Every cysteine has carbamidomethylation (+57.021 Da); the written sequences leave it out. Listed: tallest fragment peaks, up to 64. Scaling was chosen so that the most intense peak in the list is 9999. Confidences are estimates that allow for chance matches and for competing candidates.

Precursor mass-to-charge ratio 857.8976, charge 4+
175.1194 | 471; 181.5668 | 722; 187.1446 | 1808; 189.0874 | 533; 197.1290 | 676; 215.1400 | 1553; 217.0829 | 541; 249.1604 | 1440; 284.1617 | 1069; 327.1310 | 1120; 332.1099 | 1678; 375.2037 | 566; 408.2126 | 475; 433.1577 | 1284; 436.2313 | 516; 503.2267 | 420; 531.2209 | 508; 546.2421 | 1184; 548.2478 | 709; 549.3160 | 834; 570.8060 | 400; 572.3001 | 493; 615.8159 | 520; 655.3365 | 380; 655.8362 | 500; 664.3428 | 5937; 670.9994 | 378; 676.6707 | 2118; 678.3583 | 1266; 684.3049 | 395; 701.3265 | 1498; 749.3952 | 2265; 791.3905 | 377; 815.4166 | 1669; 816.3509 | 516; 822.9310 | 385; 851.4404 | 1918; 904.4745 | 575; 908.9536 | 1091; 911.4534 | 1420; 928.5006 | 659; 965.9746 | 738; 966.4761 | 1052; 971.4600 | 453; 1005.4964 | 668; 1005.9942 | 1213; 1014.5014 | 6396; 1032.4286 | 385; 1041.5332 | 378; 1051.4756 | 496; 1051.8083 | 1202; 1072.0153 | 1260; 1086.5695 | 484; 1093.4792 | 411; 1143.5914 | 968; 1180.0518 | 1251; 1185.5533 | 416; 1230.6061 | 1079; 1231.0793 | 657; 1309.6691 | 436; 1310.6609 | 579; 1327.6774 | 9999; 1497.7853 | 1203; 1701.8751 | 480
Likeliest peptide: YLGGENDNDLDHYTPPDGSLDVHLK[+42.0106]DTETR
Match probability: 90%
Competing matches: n/a
PTMs: acetylation on K25; Chemical formula: C146H218N40O56; Monoisotopic mass: 3427.5440 Da; Precursor error: +5.0 ppm; Explained intensity: 9%; Bond coverage: 8 of 29; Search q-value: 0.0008; Organism: Saccharomyces cerevisiae
Peak identities: 249.16 (a2), 911.45 (y16^2), 1051.81 (b28^3), 904.47 (y7), 1051.48 (y28^3), 175.12 (y1), 570.81 (y9^2), 1041.53 (y8), 791.39 (y6)

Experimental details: The specimen is from Saccharomyces cerevisiae. Experimental condition: material: cells; medium: medium lacking leucine and uracil. The proteins underwent trypsin digestion. The spectra come from Orbitrap Eclipse, and fragmentation was by HCD.